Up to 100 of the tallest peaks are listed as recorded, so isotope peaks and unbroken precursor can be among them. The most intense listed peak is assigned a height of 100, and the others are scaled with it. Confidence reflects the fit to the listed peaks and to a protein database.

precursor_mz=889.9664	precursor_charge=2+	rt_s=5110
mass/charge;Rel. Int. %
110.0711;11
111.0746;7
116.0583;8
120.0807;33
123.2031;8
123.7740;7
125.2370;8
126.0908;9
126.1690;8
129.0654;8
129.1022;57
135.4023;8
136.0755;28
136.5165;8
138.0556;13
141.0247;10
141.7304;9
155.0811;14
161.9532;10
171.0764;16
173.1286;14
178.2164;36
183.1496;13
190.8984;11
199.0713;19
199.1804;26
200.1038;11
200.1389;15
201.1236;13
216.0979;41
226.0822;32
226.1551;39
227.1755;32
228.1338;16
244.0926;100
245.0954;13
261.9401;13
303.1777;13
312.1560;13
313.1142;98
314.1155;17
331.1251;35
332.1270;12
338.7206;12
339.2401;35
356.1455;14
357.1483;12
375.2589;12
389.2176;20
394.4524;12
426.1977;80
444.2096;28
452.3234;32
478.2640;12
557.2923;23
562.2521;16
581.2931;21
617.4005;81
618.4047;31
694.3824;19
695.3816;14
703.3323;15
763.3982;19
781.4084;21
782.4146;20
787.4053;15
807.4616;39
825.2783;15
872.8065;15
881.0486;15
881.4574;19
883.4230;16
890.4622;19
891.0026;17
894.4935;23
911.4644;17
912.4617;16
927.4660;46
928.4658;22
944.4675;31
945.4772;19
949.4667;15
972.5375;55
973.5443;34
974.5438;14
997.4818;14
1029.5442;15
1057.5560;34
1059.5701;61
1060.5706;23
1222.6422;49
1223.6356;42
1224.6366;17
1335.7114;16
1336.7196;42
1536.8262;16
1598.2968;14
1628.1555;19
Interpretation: NESLLYSPEEPKILF
ID confidence: 99%
Calculated mass: 1777.9138 Da | Bond coverage: 7 of 14 | Source protein: NAD kinase 2, mitochondrial (NADK2, Q4G0N4) | Residues: 361-375 | Organism: Homo sapiens | Precursor neutral mass: 1777.918 Da | Residues whose order the peaks leave open: N1-E2, P8-E10, P11-F15
Interpreted peaks: 244.0926 [b2] | 313.1142 [b3-H2O] | 617.4005 [y5] | 426.1977 [b4-H2O] | 1059.5701 [y9] | 972.5375 [y8] | 1222.6422 [y10] | 1223.6356 [y10 13C] | 216.0979 [a2] | 226.1551 [internal-PK] | 339.2401 [internal-PKI] | 331.1251 [b3] | 973.5443 [y8 13C] | 120.0807 [F immonium] | 452.3234 [internal-PKIL] | 227.1755 [internal-LL] | 226.0822 [b2-H2O] | 618.4047 [y5 13C] | 444.2096 [b4] | 136.0755 [Y immonium] | 199.1804 [internal-LL-CO] | 557.2923 [b5] | 1060.5706 [y9 13C] | 581.2931 [internal-PEEPK] | 881.4574 [precursor-NH3^2+] | 1224.6366 [y10 13C2] | 314.1155 [b3-H2O 13C] | 1335.7114 [y11] | 703.3323 [b6-NH3] | 173.1286 [internal-SL-CO] | 356.1455 [internal-PEE] | 974.5438 [y8 13C2] | 245.0954 [b2 13C] | 201.1236 [internal-SL] | 332.1270 [b3 13C] | 478.2640 [y8-NH3^2+]

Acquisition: The sample derives from Homo sapiens. Sample details: extract: HLA-I bound peptides (immunoprecipitation). No digest: the peptides were measured without adding a protease. Peptides were fragmented with HCD and the spectra were recorded on Orbitrap Fusion Lumos.